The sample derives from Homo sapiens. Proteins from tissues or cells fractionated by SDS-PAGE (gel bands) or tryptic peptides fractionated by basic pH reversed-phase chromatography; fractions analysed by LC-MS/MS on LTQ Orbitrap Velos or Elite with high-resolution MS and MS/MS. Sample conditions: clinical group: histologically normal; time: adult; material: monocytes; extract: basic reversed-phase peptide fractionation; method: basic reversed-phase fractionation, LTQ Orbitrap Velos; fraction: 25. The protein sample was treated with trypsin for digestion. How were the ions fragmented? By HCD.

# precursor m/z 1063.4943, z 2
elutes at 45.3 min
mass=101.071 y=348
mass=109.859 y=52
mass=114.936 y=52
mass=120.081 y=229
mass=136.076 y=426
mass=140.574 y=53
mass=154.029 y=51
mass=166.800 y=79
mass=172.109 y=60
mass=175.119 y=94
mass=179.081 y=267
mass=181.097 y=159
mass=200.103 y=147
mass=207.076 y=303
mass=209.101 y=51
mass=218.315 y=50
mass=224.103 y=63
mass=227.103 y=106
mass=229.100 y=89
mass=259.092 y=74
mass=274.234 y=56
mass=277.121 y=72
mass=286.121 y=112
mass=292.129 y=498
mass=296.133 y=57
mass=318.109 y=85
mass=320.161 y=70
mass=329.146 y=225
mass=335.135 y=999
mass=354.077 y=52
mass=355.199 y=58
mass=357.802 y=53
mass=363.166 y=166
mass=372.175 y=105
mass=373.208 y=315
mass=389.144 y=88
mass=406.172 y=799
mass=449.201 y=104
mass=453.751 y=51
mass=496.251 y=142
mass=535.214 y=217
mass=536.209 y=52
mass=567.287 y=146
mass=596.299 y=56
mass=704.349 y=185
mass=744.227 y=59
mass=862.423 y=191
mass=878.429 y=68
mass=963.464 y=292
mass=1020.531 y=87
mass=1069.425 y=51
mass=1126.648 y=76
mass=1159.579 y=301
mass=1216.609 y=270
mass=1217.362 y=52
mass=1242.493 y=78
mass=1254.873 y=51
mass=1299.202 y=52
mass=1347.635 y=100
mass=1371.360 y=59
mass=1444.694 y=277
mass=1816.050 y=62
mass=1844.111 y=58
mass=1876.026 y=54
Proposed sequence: (+43.01)-YQAEFPMGPVTSAHAGTYR 99%
Mods: carbamylation on the N-terminus
Molecular formula: C94H136N26O29S
Monoisotopic mass: 2124.9687 Da
Precursor error: +2.5 ppm
From protein: Leukocyte immunoglobulin-like receptor subfamily B member 1 (LILRB1, Q8NHL6)
Location: 378-396
Observed mass: 2124.974 Da
Stretches of unproven order: P9-V10, S12-A13, G16-Y18
Peak assignments: 101.071: Imm-Q, 120.081: Imm-F, 136.076: Imm-Y, 172.109: int(QA-CO), 175.119: y1, 179.081: a1, 200.103: int(QA), 207.076: b1, 209.101: int(AH), 229.100: int(PM), 286.121: int(PMG), 296.133: int(SAH), 318.109: b2-NH3, 329.146: int(QAE), 335.135: b2, 355.199: int(GPVT), 389.144: b3-NH3, 406.172: b3, 496.251: y4, 535.214: b4, 567.287: y5, 704.349: y6, 862.423: y8, 963.464: y9, 1159.579: y11, 1216.609: y12, 1347.635: y13, 1444.694: y14